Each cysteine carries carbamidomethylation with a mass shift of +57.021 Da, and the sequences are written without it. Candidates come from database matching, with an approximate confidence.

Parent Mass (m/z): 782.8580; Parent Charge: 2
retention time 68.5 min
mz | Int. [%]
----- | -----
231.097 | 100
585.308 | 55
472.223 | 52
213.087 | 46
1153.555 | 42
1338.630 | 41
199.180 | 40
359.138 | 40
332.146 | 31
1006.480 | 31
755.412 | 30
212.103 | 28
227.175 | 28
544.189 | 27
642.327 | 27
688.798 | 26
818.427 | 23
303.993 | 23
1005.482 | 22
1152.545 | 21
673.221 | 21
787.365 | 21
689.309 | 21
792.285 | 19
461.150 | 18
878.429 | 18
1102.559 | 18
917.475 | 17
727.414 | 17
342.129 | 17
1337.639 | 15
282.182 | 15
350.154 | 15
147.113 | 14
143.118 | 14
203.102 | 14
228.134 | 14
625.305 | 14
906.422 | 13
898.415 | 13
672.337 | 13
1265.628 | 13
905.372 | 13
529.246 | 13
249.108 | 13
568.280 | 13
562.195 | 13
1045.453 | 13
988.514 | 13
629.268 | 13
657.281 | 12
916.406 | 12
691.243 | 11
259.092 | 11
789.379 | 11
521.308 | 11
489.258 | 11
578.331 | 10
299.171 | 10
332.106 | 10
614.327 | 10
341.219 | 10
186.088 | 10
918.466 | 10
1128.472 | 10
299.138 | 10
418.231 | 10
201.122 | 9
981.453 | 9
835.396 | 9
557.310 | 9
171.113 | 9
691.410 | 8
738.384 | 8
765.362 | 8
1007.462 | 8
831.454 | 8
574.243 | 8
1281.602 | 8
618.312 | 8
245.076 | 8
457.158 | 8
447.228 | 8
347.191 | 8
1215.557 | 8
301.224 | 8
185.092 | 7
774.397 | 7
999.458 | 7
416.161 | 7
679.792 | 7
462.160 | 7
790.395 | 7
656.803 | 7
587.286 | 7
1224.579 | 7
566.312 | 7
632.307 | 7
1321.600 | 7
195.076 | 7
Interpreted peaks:
y2	249.11
y3	350.15
b2	171.11
b5	529.25
b6	642.33
b7	755.41
b11	1215.56
y2-18	231.10
y3-18	332.15
y7-18	792.29
y8-18	905.37
b6-64	578.33
b6-17	625.31
b7-64	691.41
b7-17	738.38
a2	143.12
a7	727.41
Suggested sequence: GIPNM(ox)LLSDEETET, probability 90%
Modified residues: oxidation on M5
Calculated mass: 1563.6974 Da
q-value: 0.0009
From protein: Multifunctional methyltransferase subunit TRM112-like protein (TRMT112, Q2KIA2)
Precursor neutral mass: 1563.701 Da
Residues whose order the peaks leave open: G1-I2, P3-M5, S8-E11, E13-T14

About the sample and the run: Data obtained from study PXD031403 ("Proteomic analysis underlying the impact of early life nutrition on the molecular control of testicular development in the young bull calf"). The material is from Bos taurus. Testis tissue homogenized, digested with PreOmics iST kit; label-free DDA on Q Exactive HF-X with M-Class UPLC, C18 column, 85 min gradient. Experimental condition: material: testes parenchyma. The protease used was trypsin. Dissociation method: HCD.